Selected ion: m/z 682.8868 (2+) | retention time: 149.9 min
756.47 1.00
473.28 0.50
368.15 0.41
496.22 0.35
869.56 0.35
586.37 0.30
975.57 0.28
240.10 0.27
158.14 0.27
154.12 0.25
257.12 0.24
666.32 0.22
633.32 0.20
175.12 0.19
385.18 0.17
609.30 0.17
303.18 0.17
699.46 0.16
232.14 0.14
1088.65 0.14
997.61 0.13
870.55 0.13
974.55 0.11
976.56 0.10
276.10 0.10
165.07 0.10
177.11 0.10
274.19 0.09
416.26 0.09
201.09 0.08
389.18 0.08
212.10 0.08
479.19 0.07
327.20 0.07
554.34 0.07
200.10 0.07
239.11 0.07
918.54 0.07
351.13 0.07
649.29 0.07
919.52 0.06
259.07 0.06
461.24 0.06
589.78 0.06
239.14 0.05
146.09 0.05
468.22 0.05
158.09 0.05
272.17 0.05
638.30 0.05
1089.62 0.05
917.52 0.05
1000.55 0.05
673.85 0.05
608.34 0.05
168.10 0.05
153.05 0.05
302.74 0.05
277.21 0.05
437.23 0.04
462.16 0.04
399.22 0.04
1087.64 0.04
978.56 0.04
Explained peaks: 756.47: y8, 473.28: y5, 368.15: b3, 496.22: b4, 869.56: y9, 586.37: y6, 240.10: b2, 257.12: int QQ, 666.32: b6, 175.12: y1, 385.18: int QQQ, 609.30: b5, 303.18: y3, 699.46: y7, 232.14: y2, 997.61: y10, 416.26: y4, 212.10: a2, 479.19: b4-NH3, 351.13: b3-NH3, 649.29: b6-NH3, 468.22: a4, 158.09: y1-NH3
Leading candidate: (-17.03)-QQQQLGLLGLAGR, 99%
Mods: cyclisation to pyroglutamate on the N-terminus
Chemical formula: C59H101N19O18
Mass error: +1.4 ppm
Cleavages seen: 11 of 12
Measured neutral mass: 1363.759 Da
Residues the ladder does not order: Q1-Q2

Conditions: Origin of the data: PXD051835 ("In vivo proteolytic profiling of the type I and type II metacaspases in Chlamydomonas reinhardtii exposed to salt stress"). This one is from Chlamydomonas reinhardtii. The sample: material: cells; extract: N-terminal peptides enriched by strong cation exchange; mix: wild type (light label) and metacaspase mutant (heavy label). Protease for the digest: trypsin. The spectra come from Q Exactive HF, and fragmentation was by HCD.